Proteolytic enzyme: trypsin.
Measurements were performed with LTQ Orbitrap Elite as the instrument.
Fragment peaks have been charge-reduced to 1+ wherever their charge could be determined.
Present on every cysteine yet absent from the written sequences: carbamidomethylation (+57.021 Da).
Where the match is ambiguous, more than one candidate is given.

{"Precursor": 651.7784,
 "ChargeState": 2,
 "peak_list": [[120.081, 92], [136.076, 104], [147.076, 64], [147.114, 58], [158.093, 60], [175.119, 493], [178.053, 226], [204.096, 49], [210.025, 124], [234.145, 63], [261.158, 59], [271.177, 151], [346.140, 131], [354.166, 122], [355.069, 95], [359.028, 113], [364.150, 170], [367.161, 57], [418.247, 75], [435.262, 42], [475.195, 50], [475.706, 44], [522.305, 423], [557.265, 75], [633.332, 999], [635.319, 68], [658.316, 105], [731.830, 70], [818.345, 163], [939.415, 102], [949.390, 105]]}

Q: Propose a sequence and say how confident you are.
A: (pyro)-QEIMCTGHESK, 99%

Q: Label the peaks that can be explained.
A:
147.114 → y1
234.145 → y2
354.166 → b3
475.195 → y8++
557.265 → y5
658.316 → y6
818.345 → y7
949.390 → y8

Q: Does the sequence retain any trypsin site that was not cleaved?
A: It has none.

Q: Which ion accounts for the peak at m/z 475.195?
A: m/z 475.195 is identified as y8++, representing the last 8 residues (MCTGHESK), charge 2+.